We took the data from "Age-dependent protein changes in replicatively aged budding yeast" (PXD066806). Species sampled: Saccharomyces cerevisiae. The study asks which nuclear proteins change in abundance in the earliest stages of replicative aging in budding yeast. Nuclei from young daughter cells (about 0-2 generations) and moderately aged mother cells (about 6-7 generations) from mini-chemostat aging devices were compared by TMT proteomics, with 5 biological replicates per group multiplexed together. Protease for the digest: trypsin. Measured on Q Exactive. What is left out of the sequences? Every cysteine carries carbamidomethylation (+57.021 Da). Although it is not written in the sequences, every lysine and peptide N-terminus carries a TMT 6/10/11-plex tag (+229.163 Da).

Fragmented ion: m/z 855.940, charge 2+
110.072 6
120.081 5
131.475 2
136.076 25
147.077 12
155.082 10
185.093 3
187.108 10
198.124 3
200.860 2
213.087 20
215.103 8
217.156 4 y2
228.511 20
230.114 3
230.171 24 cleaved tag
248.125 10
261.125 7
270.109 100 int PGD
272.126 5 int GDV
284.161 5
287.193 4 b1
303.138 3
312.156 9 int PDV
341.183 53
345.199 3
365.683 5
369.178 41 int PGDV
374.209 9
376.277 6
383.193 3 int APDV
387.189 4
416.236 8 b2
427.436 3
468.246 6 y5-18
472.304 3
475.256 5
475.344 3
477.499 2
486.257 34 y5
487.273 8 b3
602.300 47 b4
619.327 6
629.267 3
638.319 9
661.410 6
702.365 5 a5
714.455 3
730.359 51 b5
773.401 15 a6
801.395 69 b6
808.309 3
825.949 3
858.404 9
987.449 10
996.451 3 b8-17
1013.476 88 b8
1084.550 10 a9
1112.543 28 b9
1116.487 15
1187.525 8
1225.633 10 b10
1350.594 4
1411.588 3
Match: GEADQAPDVIPGDVV
Estimated confidence: confident, 99%
Not ruled out: none close
Mods: only the fixed ones | Calculated mass: 1709.8675 Da | Bond coverage: 10 of 14 | Protein match: Mitochondrial protein import protein MAS5 (YDJ1, P25491) | Organism: Saccharomyces cerevisiae | Peptide ends: one end was not made by the enzyme | Residues whose order the peaks leave open: P7-D8, P11-D13